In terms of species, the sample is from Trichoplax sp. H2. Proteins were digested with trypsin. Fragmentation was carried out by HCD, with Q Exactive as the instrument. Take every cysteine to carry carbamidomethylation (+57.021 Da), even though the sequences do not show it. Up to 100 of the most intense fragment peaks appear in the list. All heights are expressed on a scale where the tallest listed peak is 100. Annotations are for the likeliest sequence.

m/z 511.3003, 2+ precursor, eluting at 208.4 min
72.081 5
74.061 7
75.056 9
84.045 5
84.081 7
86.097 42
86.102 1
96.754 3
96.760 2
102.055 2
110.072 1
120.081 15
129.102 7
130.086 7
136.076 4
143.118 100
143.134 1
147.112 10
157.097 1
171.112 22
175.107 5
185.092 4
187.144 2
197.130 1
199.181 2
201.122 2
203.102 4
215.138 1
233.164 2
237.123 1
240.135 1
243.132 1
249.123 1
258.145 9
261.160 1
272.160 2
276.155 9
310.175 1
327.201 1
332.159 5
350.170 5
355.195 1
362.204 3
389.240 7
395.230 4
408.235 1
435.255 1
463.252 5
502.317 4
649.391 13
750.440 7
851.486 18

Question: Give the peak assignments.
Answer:
m/z 147.112: y1
m/z 276.155: y2
m/z 389.240: y3
m/z 502.317: y4
m/z 649.391: y5
m/z 750.440: y6
m/z 851.486: y7
m/z 171.112: b2
m/z 272.160: b3
m/z 129.102: y1-H2O
m/z 130.086: y1-NH3
m/z 258.145: y2-H2O
m/z 355.195: b4-H2O
m/z 143.118: a2
m/z 175.107: internal TT-CO
m/z 185.092: internal TT-H2O
m/z 187.144: internal IT-CO
m/z 197.130: internal IT-H2O
m/z 203.102: internal TT
m/z 215.138: internal IT
m/z 233.164: internal FL-CO
m/z 243.132: internal IE
m/z 249.123: internal TF
m/z 261.160: internal FL
m/z 332.159: internal TTF-H2O
m/z 350.170: internal TTF
m/z 362.204: internal TFL
m/z 463.252: internal ITTF
m/z 74.061: Imm-T
m/z 84.045: Imm-E-H2O
m/z 84.081: Imm-K-NH3
m/z 86.097: Imm-L/I
m/z 102.055: Imm-E
m/z 120.081: Imm-F

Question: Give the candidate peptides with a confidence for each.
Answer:
  GITTFLIEK (confidence 0.99)